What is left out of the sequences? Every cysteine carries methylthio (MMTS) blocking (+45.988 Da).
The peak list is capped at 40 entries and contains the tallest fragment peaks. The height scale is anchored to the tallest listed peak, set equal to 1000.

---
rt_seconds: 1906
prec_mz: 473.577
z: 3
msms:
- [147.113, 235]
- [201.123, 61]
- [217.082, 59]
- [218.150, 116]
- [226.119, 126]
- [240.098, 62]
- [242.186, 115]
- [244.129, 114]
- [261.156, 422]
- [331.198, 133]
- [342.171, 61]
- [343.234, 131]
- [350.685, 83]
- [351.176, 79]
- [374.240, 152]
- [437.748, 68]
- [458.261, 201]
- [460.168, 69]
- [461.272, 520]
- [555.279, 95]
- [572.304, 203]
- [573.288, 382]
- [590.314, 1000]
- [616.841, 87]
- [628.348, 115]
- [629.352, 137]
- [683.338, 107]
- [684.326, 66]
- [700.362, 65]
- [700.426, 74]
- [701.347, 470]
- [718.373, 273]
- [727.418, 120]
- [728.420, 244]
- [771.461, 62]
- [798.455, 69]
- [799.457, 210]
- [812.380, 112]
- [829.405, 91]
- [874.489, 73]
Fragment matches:
147.113: y1
201.123: internal SL
217.082: internal TD
242.186: b2
244.129: y2-NH3
261.156: y2
342.171: b6-H2O(2+)
343.234: b3
350.685: y6-H2O(2+)
351.176: b6(2+)
374.240: y3
458.261: b4
460.168: internal TDDQ
461.272: y4
555.279: b5-H2O
572.304: y5-H2O
573.288: b5
590.314: y5
683.338: b6-H2O
684.326: b6-NH3
700.362: y6-H2O
701.347: b6
718.373: y6
812.380: b7-NH3
829.405: b7
First choice: KITDDQQESLNK
How sure: near certain, 99%
Monoisotopic mass: 1417.7049 Da
Bond coverage: 10 of 11
Species: Mus musculus

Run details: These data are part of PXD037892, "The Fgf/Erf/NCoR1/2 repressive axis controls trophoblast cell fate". Organism(s): Mus musculus. The study asks how Fgf/Erk signalling inhibition in mouse trophoblast stem cells turns the repressor Erf into a partner of the NCoR1/2 co-repressor complex to drive differentiation. Flag-tagged Erf or Tbl1x was pulled down from nuclear extracts of PD0325901-treated cells and interactors were identified by mass spectrometry. These two runs are Tbl1x-3xFlag pull-downs after PD treatment. Sample conditions: strain: TSGFP trophoblast stem cell line; material: trophoblast stem cells; genotype: Tbl1x-3xFlag overexpression; treatment: PD0325901; dose: 3 µM; extract: anti-FLAG co-immunoprecipitation of nuclear extract, on-bead digest; method: Orbitrap Fusion Lumos. The digestion used trypsin. The method of fragmentation was HCD.